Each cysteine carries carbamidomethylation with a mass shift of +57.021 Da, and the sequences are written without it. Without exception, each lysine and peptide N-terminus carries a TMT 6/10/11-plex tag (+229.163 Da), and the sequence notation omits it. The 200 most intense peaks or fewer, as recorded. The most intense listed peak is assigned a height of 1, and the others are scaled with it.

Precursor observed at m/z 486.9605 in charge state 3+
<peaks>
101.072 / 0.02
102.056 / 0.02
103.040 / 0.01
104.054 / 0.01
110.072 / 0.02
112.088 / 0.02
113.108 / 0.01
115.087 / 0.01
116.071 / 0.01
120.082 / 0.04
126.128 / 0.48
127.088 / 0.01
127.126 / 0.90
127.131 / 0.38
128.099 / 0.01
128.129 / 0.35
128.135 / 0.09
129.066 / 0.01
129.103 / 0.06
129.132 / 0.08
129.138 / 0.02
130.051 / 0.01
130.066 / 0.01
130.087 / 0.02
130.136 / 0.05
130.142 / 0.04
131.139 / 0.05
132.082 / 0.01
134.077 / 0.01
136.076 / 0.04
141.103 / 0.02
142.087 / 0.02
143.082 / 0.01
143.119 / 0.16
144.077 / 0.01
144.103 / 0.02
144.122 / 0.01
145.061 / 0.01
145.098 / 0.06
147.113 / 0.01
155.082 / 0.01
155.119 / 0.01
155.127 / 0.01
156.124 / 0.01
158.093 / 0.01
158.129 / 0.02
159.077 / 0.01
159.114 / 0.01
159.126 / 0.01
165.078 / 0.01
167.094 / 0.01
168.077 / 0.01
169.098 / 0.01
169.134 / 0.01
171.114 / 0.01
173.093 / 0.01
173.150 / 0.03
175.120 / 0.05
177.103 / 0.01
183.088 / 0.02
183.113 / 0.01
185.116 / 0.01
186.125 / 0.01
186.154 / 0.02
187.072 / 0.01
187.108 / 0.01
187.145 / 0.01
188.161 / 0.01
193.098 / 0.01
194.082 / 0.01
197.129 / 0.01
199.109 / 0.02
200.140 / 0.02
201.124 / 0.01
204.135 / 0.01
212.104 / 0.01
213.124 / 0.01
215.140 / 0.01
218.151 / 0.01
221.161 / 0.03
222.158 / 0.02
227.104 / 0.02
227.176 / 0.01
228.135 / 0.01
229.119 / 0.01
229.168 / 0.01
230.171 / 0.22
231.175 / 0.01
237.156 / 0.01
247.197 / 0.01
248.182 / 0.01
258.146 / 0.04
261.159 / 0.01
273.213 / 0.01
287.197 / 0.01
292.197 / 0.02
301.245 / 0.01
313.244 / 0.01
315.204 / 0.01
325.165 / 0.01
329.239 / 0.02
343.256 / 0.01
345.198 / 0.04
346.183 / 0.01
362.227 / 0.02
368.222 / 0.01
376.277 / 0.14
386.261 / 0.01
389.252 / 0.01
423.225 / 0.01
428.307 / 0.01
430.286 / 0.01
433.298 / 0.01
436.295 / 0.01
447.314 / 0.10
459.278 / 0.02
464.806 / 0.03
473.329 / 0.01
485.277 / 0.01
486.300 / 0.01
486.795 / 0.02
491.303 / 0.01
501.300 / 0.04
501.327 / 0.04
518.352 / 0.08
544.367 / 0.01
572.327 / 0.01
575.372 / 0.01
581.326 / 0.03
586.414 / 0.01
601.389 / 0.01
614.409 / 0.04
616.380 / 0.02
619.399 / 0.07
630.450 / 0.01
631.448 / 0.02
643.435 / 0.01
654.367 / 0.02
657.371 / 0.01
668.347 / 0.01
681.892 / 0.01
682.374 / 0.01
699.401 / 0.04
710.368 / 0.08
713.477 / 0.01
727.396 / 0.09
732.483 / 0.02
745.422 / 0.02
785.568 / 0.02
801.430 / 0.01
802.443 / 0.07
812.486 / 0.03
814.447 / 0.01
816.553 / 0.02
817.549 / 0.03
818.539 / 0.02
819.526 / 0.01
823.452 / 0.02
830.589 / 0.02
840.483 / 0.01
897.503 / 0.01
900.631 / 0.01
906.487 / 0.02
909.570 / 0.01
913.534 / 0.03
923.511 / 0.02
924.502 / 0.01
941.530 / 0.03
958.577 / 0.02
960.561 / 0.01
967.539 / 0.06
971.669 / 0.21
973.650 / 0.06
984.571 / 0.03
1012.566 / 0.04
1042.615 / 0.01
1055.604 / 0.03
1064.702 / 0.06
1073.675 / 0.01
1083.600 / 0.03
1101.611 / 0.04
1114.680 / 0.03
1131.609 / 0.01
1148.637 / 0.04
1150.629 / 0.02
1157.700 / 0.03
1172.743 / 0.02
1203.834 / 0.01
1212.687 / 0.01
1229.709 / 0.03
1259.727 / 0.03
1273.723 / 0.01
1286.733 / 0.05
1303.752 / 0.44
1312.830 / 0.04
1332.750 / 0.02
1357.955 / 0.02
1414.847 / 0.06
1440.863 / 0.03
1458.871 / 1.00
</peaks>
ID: DRPELTAAK
Confidence: near certain, 99%
Mods: only the fixed ones
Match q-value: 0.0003
Source protein: Electron transfer flavoprotein subunit alpha (fixB, Q0KDF9)
Position in protein: 187-195
Taxon: Cupriavidus necator
Observed mass: 1457.860 Da
Residues whose order the peaks leave open: P3-E4
Labelled peaks:
102.056  E immonium
112.088  R-NH3 immonium
126.128  reporter
127.126  reporter
127.131  reporter
128.129  reporter
128.135  reporter
129.132  reporter
129.138  reporter
130.136  reporter
130.142  reporter
131.139  reporter
230.171  cleaved tag
231.175  cleaved tag+i
345.198  b1
376.277  y1
430.286  y2-NH3
447.314  y2
501.300  b2
501.327  y3-NH3
518.352  y3
581.326  b3-NH3
601.389  y4-H2O
619.399  y4
699.401  a4
710.368  b4-NH3
727.396  b4
732.483  y5
812.486  a5
823.452  b5-NH3
840.483  b5
913.534  a6
923.511  b6-H2O
924.502  b6-NH3
941.530  b6
958.577  y7
984.571  a7
1012.566  b7
1055.604  a8
1083.600  b8
1114.680  y8
1458.871  precursor

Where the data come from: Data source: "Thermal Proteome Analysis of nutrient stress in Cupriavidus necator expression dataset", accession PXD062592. Sample source (organism): Cupriavidus necator H16. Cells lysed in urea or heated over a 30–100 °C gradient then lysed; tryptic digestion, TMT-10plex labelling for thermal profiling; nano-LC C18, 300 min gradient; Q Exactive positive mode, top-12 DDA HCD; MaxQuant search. Sample conditions: strain: H16; material: cells. The enzyme used for digestion was trypsin. The instrument in this experiment was Q Exactive. Where isotope peaks gave a fragment's charge, it was converted to its singly charged m/z.